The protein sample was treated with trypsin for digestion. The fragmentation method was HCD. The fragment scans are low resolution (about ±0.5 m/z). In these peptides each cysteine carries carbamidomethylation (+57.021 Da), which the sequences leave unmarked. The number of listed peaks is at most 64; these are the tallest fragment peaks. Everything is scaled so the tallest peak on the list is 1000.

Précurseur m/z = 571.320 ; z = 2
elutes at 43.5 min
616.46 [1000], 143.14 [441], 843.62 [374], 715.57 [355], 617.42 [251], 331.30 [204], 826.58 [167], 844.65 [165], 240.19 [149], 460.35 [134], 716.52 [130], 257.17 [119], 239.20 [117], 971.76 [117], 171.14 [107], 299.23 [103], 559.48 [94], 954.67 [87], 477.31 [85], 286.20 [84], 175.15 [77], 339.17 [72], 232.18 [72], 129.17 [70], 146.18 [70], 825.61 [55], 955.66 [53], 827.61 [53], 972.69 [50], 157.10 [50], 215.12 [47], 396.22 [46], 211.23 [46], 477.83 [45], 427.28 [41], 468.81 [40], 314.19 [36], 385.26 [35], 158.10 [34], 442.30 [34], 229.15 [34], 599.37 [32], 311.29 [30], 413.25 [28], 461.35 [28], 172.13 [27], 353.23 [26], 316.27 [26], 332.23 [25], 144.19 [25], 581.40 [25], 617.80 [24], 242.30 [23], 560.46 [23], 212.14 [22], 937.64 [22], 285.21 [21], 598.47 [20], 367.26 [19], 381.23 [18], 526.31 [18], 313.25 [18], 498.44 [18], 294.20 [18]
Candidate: GIQQVGVEVGR, probability 99%
PTMs: none | Explained intensity: 76% | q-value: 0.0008 | Specificity: one end was not made by the enzyme | Order taken from the database: G1-I2
Assignments: 143.14 a(2) | 171.14 b(2) | 175.15 y(1) | 215.12 y(2)-NH3 | 232.18 y(2) | 299.23 b(3) | 313.25 y(3)-H2O | 314.19 y(3)-NH3 | 331.30 y(3) | 427.28 b(4) | 442.30 y(4)-H2O | 460.35 y(4) | 461.35 y(4) iso1 | 477.31 y(9)-H2O^2 | 526.31 b(5) | 559.48 y(5) | 560.46 y(5) iso1 | 598.47 y(6)-H2O | 599.37 y(6)-NH3 | 616.46 y(6) | 617.42 y(6) iso1 | 715.57 y(7) | 716.52 y(7) iso1 | 825.61 y(8)-H2O | 826.58 y(8)-NH3 | 827.61 y(8)-NH3 iso1 | 843.62 y(8) | 844.65 y(8) iso1 | 954.67 y(9)-NH3 | 955.66 y(9)-NH3 iso1 | 971.76 y(9) | 972.69 y(9) iso1